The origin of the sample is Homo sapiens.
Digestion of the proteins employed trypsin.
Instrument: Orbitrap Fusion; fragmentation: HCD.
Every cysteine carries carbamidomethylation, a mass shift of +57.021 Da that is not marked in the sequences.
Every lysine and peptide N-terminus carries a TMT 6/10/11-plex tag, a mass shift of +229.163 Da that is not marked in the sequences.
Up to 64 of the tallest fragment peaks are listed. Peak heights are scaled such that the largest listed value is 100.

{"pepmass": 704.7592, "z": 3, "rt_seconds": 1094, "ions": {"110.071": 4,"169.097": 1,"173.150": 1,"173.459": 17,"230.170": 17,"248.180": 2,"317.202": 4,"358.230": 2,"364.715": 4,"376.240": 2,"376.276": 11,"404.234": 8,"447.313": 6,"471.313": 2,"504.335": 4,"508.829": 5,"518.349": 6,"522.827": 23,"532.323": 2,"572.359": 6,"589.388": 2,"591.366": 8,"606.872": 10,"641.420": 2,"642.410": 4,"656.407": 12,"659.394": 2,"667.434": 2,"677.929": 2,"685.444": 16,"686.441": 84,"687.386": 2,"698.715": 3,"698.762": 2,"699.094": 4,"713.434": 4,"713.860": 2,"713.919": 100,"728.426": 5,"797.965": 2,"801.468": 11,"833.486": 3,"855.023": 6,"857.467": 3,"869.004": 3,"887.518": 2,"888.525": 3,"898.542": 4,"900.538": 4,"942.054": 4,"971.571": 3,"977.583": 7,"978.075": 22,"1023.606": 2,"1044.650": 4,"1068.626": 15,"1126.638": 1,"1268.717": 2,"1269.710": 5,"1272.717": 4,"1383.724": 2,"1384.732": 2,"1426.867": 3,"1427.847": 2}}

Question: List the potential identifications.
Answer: {"SSPSVKPAVDPAAAK": 0.99}

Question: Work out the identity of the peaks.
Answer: 169.097 [internal PA], 230.170 [cleaved tag], 317.202 [b1], 376.240 [a2], 376.276 [y1], 404.234 [b2], 447.313 [y2], 518.349 [y3], 522.827 [b6^2+], 572.359 [y4-NH3], 589.388 [y4], 606.872 [b8^2+], 641.420 [internal PSVK], 656.407 [b9^2+], 659.394 [a5], 686.441 [y5], 687.386 [b5], 698.762 [p-H2O^3+], 699.094 [p-H2O^3+ M+1], 713.919 [b10^2+], 797.965 [b12^2+], 801.468 [y6], 833.486 [b13^2+], 855.023 [y13^2+], 869.004 [b14^2+], 898.542 [y14^2+], 900.538 [y7], 971.571 [y8], 1044.650 [b6], 1068.626 [y9]
Further peaks fit a co-eluting peptide: QITIPSQEQEHSQK/3 at m/z 704.39, with 471.313 [b2], 504.335 [y2], 591.366 [y3], 685.444 [b4], 728.426 [y4], 857.467 [y5], 1126.638 [b8], 1383.724 [b10]